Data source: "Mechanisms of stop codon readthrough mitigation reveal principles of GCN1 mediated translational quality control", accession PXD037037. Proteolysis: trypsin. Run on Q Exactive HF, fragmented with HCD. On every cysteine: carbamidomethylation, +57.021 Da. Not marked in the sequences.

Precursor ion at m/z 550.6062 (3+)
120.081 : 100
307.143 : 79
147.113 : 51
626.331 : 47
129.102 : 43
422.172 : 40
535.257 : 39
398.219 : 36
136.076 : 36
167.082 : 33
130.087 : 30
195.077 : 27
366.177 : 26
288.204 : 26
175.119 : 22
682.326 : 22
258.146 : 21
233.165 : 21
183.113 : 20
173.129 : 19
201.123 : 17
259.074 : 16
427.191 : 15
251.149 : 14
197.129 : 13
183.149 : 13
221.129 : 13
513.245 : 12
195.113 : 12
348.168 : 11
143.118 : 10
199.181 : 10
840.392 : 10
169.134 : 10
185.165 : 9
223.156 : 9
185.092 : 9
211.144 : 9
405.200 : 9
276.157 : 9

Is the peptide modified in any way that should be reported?
None.

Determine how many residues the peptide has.
Number of residues: 14.

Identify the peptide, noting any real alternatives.
LFHLDPSGTFIDCK
Chance of being right: 0.99

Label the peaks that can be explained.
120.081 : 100 Imm-F
307.143 : 79 y2
147.113 : 51 y1
626.331 : 47 b5
129.102 : 43 y1-H2O
422.172 : 40 y3
535.257 : 39 y4
398.219 : 36 b3
136.076 : 36 ?
167.082 : 33 int. PS-H2O
130.087 : 30 y1-NH3
195.077 : 27 ?
366.177 : 26 int. HLD
288.204 : 26 ?
175.119 : 22 ?
682.326 : 22 y5
258.146 : 21 ?
233.165 : 21 a2
183.113 : 20 ?
173.129 : 19 ?
201.123 : 17 ?
259.074 : 16 ?
427.191 : 15 ?
251.149 : 14 int. HL
197.129 : 13 ?
183.149 : 13 ?
221.129 : 13 ?
513.245 : 12 int. FHLD
195.113 : 12 ?
348.168 : 11 ?
143.118 : 10 ?
199.181 : 10 ?
840.392 : 10 y7
169.134 : 10 ?
185.165 : 9 ?
223.156 : 9 int. HL-CO
185.092 : 9 int. PS
211.144 : 9 ?
405.200 : 9 ?
276.157 : 9 ?

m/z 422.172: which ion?
It is y3 at m/z 422.172: the last 3 residues (DCK), charge 1+.

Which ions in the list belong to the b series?
b3 and b5.

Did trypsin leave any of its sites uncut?
None present.

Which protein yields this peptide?
Proteasome subunit alpha type-5 (pas-5, Q95008, Caenorhabditis elegans), residues 152 to 165.